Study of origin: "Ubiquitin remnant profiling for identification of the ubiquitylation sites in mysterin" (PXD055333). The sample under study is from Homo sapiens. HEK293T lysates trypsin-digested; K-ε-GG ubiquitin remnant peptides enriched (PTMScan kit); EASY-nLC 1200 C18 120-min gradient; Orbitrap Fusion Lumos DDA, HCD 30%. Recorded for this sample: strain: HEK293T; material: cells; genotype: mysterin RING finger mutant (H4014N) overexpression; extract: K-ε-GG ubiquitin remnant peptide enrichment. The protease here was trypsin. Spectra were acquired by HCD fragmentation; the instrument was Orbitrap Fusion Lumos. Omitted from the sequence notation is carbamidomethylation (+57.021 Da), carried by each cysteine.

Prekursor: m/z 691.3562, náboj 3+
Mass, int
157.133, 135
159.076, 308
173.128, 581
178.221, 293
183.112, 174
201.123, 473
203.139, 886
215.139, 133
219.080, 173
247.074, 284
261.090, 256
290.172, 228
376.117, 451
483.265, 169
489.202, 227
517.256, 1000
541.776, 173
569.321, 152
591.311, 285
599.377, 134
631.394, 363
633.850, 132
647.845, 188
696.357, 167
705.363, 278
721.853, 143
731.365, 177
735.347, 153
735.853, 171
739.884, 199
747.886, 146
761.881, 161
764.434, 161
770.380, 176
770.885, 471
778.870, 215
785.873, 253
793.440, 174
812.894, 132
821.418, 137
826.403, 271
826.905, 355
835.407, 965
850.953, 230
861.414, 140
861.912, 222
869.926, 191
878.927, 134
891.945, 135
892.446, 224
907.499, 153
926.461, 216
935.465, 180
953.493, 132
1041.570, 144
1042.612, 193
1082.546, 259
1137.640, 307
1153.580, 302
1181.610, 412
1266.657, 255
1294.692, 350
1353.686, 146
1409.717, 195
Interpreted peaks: 203.139 = y2; 290.172 = y3; 201.123 = b2; 517.256 = b4; 953.493 = b7; 1082.546 = b8; 541.776 = b8++; 1181.610 = b9; 591.311 = b9++; 1294.692 = b10; 647.845 = b10++; 1409.717 = b11; 705.363 = b11++; 770.885 = b12++; 835.407 = b13++; 891.945 = b14++; 935.465 = b15++; 183.112 = b2-H2O; 696.357 = b11-H2O++; 761.881 = b12-H2O++; 826.403 = b13-H2O++; 826.905 = b13-NH3++; 926.461 = b15-H2O++; 173.128 = a2; 159.076 = internal SA; 219.080 = internal DM-CO; 247.074 = internal DM; 261.090 = internal ME; 376.117 = internal DME; 489.202 = internal IDME; 892.446 = b14++ iso1
Candidate: VTCRPPK(+114.04)EVIDMELSAL (99%)
Modifications: a diglycine remnant of ubiquitin on K7; Error: +1.2 ppm; Matched intensity: 63%; Cleavages seen: 11 of 16; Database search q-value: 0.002; From protein: E3 ubiquitin-protein ligase RNF213 (RNF213, Q63HN8); Specificity: one end was not made by the enzyme; Residues the ladder does not order: V1-T2, C3-R4, P5-K7, A16-L17